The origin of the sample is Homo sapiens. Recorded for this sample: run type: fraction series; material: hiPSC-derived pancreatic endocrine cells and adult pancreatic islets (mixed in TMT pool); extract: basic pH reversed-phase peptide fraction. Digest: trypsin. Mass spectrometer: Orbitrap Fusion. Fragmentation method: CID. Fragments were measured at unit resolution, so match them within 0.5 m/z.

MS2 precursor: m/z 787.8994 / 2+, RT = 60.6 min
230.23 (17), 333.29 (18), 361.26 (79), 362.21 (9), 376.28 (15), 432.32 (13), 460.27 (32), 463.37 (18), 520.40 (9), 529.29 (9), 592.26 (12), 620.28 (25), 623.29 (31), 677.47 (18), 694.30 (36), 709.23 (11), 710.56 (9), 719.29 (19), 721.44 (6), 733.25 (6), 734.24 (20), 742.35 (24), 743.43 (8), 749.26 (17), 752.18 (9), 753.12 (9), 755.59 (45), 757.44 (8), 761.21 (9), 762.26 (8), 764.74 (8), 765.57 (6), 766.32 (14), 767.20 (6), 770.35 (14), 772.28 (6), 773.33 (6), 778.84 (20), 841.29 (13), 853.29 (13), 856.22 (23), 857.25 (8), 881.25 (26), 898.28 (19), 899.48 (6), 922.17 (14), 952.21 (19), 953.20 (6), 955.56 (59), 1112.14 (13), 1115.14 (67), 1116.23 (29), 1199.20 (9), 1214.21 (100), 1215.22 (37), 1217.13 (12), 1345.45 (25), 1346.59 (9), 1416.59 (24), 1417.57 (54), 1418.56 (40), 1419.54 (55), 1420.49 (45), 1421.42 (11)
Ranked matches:
1. (+229.16)-MVC(+57.02)GGFAC(+57.02)SK(+229.16) (prob. 0.99)
PTMs: a TMT 6/10/11-plex tag on the N-terminus, carbamidomethylation on C3, carbamidomethylation on C8 and a TMT 6/10/11-plex tag on K10; Precursor error: +1.4 ppm; Explained intensity: 52%; Bond coverage: 9 of 9; Measured neutral mass: 1573.784 Da; Stretches of unproven order: none
Fragment assignments: 1214.21 y9, 361.26 b1, 1115.14 y8, 955.56 y7, 1215.22 y9+i, 694.30 y4, 460.27 b2, 623.29 y3, 1116.23 y8+i, 881.25 b6, 620.28 b3, 734.24 b5, 778.84 prec-H2O²⁺, 898.28 y6, 952.21 b7, 463.37 y2, 333.29 a1, 376.28 y1, 432.32 a2, 841.29 y5, 592.26 a3, 1199.20 b9, 362.21 b1+i, 953.20 b7+i